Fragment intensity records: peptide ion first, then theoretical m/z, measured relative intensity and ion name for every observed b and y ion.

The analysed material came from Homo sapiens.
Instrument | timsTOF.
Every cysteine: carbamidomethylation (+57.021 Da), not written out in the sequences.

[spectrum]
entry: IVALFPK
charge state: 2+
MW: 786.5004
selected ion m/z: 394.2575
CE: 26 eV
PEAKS
244.166; 610 [y2]
284.197; 226 [b3]
391.234; 136 [y3]
504.318; 38 [y4]
575.355; 1000 [y5]
674.424; 354 [y6]

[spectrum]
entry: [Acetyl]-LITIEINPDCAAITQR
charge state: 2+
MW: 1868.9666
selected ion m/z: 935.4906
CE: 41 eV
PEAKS
269.186; 244 [b2]
303.178; 241 [y2]
370.234; 508 [b3]
404.225; 824 [y3]
483.318; 275 [b4]
517.309; 217 [y4]
588.346; 288 [y5]
612.360; 939 [b5]
659.383; 430 [y6]
725.444; 556 [b6]
819.414; 173 [y7]
839.487; 292 [b7]
934.441; 156 [y8]
1031.494; 857 [y9]
1145.537; 1000 [y10]
1211.598; 156 [b10]
1258.621; 247 [y11]
1353.672; 163 [b12]
1387.663; 261 [y12]
1466.756; 149 [b13]
1500.748; 129 [y13]
1601.795; 207 [y14]

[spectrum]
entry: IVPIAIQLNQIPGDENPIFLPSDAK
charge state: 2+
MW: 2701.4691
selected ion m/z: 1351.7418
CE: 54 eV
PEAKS
420.209; 839 [y4]
494.334; 571 [b5]
517.262; 1000 [y5]
607.418; 428 [b6]
630.346; 562 [y6]
735.476; 839 [b7]
777.414; 973 [y7]
848.560; 669 [b8]
962.603; 509 [b9]
987.551; 322 [y9]
1090.662; 884 [b10]
1101.594; 750 [y10]
1203.746; 982 [b11]
1230.636; 482 [y11]
1300.799; 393 [b12]
1472.847; 473 [b14]
1499.738; 759 [y14]

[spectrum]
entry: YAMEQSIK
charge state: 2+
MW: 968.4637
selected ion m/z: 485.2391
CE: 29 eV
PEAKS
235.108; 121 [b2]
260.197; 68 [y2]
347.229; 153 [y3]
366.148; 66 [b3]
475.287; 260 [y4]
604.330; 336 [y5]
623.249; 68 [b5]
735.371; 1000 [y6]
806.408; 451 [y7]
823.365; 52 [b7]

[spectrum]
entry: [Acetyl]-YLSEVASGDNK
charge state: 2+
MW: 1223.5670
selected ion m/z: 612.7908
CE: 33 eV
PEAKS
261.156; 524 [y2]
319.165; 388 [b2]
376.183; 272 [y3]
406.197; 653 [b3]
433.204; 769 [y4]
520.236; 395 [y5]
535.240; 320 [b4]
591.273; 374 [y6]
634.308; 286 [b5]
690.342; 551 [y7]
819.384; 469 [y8]
906.416; 1000 [y9]
1019.500; 490 [y10]

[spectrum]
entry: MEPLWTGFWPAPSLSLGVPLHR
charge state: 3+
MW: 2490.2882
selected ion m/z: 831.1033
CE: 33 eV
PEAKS
439.764; 665 [y8^2]
471.227; 833 [b4]
522.315; 627 [y4]
588.348; 348 [y11^2]
657.307; 335 [b5]
672.393; 541 [y13^2]
678.405; 342 [y6]
758.354; 609 [b6]
765.433; 503 [y14^2]
867.478; 596 [y16^2]
878.521; 180 [y8]
918.002; 571 [y17^2]
962.444; 795 [b8]
1011.041; 578 [y18^2]
1078.637; 248 [y10]
1116.110; 373 [y20^2]
1175.690; 199 [y11]
1180.631; 1000 [y21^2]
1316.613; 385 [b11]
1343.779; 186 [y13]

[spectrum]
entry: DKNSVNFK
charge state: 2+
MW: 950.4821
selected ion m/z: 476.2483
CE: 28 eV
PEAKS
244.129; 536 [b2]
294.181; 587 [y2]
358.172; 1000 [b3]
408.224; 406 [y3]
507.293; 753 [y4]
544.273; 319 [b5]
594.325; 522 [y5]
658.315; 515 [b6]
708.367; 435 [y6]
805.384; 254 [b7]

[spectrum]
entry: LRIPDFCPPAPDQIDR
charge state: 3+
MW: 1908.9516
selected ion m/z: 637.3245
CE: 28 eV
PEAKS
270.192; 224 [b2]
371.716; 318 [b6^2]
372.188; 332 [y6^2]
383.277; 175 [b3]
451.731; 437 [b7^2]
456.233; 605 [y8^2]
500.258; 556 [b8^2]
504.759; 1000 [y9^2]
531.289; 311 [y4]
548.784; 255 [b9^2]
584.303; 500 [b10^2]
584.774; 374 [y10^2]
595.356; 381 [b5]
646.315; 129 [y5]
742.425; 266 [b6]
743.368; 441 [y6]
810.914; 308 [b14^2]
814.405; 269 [y7]
902.455; 294 [b7]
911.458; 350 [y8]
1008.511; 161 [y9]
1167.598; 154 [b10]

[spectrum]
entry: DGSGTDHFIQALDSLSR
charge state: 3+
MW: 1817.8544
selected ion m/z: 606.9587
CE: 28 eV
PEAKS
375.235; 602 [y3]
445.241; 530 [y8^2]
462.267; 740 [y4]
529.731; 657 [b10^2]
565.249; 138 [b11^2]
577.294; 337 [y5]
621.791; 525 [b12^2]
643.846; 530 [y11^2]
690.378; 1000 [y6]
751.884; 265 [y13^2]
761.415; 425 [y7]
780.394; 674 [y14^2]
889.474; 210 [y8]
930.395; 243 [b9]
1002.558; 254 [y9]

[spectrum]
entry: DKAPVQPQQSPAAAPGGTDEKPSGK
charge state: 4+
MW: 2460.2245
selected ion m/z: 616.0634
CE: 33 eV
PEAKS
315.166; 510 [b3]
388.219; 341 [y4]
412.219; 253 [b4]
431.219; 369 [y8^2]
432.732; 261 [b8^2]
459.730; 687 [y9^2]
488.241; 1000 [y10^2]
496.762; 157 [b9^2]
511.287; 141 [b5]
516.314; 382 [y5]
536.767; 498 [y11^2]
540.278; 297 [b10^2]
572.286; 354 [y12^2]
607.804; 337 [y13^2]
639.346; 952 [b6]
645.357; 273 [y6]
691.849; 594 [y15^2]
735.365; 574 [y16^2]
736.399; 281 [b7]
760.384; 269 [y7]
799.394; 345 [y17^2]
864.457; 614 [b8]
918.453; 293 [y9]
975.474; 349 [y10]
992.516; 486 [b9]
1072.527; 249 [y11]
1079.548; 261 [b10]
1143.564; 257 [y12]
1382.691; 169 [y15]